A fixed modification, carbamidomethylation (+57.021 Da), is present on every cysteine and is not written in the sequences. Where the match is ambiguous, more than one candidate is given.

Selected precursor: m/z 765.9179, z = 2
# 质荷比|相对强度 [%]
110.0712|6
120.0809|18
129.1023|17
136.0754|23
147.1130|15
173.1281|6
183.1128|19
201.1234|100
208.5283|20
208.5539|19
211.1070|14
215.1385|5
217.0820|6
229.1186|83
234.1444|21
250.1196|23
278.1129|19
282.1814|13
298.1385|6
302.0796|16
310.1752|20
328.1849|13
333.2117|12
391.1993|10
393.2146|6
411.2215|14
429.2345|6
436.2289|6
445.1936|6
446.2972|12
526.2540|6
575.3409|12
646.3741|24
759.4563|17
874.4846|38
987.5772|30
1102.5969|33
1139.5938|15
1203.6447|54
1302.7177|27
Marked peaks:
- y_1 +K, 147.1130
- y_2 +S, 234.1444
- y_3 +V, 333.2117
- y_4 +I, 446.2972
- y_5 +E, 575.3409
- y_6 +A, 646.3741
- y_7 +I, 759.4563
- y_8 +D, 874.4846
- y_9 +L, 987.5772
- y_10 +D, 1102.5969
- y_11 +T, 1203.6447
- y_12 +V, 1302.7177
- b_2 +EV, 229.1186
- b_3 +V, 328.1849
- b_4 +T, 429.2345
- y_1-H2O, 129.1023
- b_2-H2O, 211.1070
- b_3-H2O, 310.1752
- b_4-H2O, 411.2215
- b_5-H2O, 526.2540
- a_2, 201.1234
- internal TD, 217.0820
- internal TDLD, 445.1936
Match: EVVTDLDIAEIVSK
Certainty: 0.99
Other possibilities: none
Modifications: none
Elemental formula: C67H115N15O25
Theoretical neutral mass: 1529.8189 Da
Error: +1.6 ppm
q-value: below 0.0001
Precursor neutral mass: 1529.821 Da
Stretches of unproven order: E1-V2

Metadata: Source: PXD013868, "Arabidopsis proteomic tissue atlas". The sample originates from Arabidopsis thaliana. Digested with trypsin. Acquired on Q Exactive HF with HCD.